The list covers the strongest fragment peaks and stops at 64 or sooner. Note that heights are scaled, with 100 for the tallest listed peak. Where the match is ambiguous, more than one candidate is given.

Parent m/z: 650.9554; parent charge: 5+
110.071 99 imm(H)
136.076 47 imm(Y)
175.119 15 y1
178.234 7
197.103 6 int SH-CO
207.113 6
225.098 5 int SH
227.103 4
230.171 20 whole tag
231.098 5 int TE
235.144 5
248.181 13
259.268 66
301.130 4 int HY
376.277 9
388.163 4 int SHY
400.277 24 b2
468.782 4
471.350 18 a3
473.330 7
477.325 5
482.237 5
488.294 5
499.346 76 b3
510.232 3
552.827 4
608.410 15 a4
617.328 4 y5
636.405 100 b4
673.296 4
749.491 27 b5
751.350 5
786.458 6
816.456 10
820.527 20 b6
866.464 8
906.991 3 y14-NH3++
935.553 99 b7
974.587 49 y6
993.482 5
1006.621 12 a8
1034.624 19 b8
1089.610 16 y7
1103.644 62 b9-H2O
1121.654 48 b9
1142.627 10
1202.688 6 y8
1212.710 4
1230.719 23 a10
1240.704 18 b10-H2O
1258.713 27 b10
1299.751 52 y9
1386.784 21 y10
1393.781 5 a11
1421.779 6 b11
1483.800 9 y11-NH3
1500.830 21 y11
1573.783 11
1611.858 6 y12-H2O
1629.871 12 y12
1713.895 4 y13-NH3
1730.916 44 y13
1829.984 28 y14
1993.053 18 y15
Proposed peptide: [+229.1629]-LGVHIADVSHYVTENSPIDK[+229.1629]EALER (confident)
Bond coverage: 20 of 24; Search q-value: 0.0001; From protein: Ribonuclease R (rnr, O32231); Residues: 283-307; Observed mass: 3249.741 Da; Residues the ladder does not order: L1-G2, E21-E24

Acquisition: Source species: Bacillus subtilis PY79. Conditions of this sample: strain: PY79; material: mature spores; extract: high pH reversed-phase peptide fraction; fraction: 4. Enzymatic digestion was performed using trypsin. Tandem mass spectra were obtained on Orbitrap Fusion.